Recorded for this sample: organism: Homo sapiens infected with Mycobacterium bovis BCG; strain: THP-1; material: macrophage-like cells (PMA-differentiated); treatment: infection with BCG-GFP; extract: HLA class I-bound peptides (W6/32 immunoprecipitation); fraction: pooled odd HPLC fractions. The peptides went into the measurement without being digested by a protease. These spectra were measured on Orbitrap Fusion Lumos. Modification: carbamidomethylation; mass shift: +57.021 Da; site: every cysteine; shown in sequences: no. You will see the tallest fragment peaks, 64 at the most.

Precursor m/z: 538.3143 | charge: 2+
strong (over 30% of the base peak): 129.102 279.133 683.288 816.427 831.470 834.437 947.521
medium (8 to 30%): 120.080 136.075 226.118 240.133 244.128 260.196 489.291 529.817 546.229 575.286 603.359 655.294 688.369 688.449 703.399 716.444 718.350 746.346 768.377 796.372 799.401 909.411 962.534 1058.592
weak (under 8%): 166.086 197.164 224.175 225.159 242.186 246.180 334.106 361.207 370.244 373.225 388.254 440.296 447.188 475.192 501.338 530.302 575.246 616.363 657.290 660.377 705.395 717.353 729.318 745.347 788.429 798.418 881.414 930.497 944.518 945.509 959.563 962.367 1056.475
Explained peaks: 260.196 y2, 388.254 y3, 501.338 y4, 616.363 y5, 703.399 y6, 834.437 y7, 947.521 y8, 242.186 b2, 373.225 b3, 575.286 b5, 688.369 b6, 816.427 b7, 944.518 b8, 370.244 y3-H2O, 930.497 y8-NH3, 224.175 b2-H2O, 225.159 b2-NH3, 798.418 b7-H2O, 799.401 b7-NH3, 660.377 a6, 788.429 a7, 334.106 internal MSD, 447.188 internal LMSD
Top hit: KLMSDLQKL
Chance of being right: 0.99
PTMs: none
Theoretical neutral mass: 1074.6107 Da
Backbone bonds with an ion: 8 of 8
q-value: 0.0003
Protein match: Pumilio homolog 3 (PUM3, Q15397)
Residues: 157-165
Measured neutral mass: 1074.614 Da
Stretches of unproven order: none
Likely co-fragmented peptide: RLAVYIDKV, charge 2, m/z 538.83; its peaks: 246.180 y2, 361.207 y3, 440.296 b4, 603.359 b5, 716.444 b6, 831.470 b7, 959.563 b8